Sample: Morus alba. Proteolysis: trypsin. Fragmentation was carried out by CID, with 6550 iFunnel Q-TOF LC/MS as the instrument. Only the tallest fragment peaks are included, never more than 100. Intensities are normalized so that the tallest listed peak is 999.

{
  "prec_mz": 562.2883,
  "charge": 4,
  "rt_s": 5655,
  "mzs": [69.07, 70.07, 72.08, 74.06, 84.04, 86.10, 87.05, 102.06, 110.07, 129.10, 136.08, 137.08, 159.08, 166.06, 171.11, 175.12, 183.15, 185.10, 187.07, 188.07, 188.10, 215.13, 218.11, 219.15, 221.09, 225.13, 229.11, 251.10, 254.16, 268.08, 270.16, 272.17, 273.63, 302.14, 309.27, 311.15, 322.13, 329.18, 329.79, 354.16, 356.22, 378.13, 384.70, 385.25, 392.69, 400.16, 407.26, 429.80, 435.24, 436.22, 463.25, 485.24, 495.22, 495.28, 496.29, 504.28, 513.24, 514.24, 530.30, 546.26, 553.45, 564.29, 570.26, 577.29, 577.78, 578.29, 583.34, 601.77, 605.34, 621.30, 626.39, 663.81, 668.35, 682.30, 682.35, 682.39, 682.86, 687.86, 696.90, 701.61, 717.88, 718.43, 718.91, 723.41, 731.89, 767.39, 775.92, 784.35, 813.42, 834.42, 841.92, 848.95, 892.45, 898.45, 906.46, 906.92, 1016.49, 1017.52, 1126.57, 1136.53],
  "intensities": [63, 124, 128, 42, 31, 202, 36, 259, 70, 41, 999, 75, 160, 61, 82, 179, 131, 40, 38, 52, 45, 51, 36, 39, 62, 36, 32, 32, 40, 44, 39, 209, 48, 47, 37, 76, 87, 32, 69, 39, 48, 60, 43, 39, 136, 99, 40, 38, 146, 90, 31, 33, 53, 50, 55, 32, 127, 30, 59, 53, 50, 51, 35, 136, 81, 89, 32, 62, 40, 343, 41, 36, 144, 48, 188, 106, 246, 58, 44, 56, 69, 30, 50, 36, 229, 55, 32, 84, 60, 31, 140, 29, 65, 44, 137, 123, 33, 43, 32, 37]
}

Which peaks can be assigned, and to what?
70.07 [imm P] | 72.08 [imm V] | 86.10 [imm L/I] | 102.06 [imm E] | 110.07 [imm H] | 136.08 [imm Y] | 159.08 [internal GE-CO] | 171.11 [internal IG] | 175.12 [y1] | 187.07 [internal GE] | 221.09 [internal YG] | 272.17 [y2] | 302.14 [y5-H2O²⁺] | 311.15 [y5²⁺] | 392.69 [y6²⁺] | 400.16 [b3] | 435.24 [y3] | 513.24 [b4] | 530.30 [internal PIVYG] | 546.26 [y4-H2O] | 570.26 [b5] | 577.29 [b9²⁺] | 621.30 [y5] | 682.35 [b11²⁺] | 731.89 [b12²⁺] | 784.35 [y6] | 813.42 [b13²⁺] | 841.92 [b14²⁺] | 906.46 [b15²⁺] | 1016.49 [b8]

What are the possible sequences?
DFHIGWFLHPIVYGEYPR
Estimated confidence: confident

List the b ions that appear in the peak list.
b3, b4, b5, b8, b9, b11, b12, b13, b14 and b15.

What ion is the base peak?
The signal at m/z 136.08 corresponds to imm Y, namely the immonium ion of tyrosine.

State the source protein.
Beta-glucosidase 44 (L484_017397, W9R530, Morus notabilis), residues 299 to 316.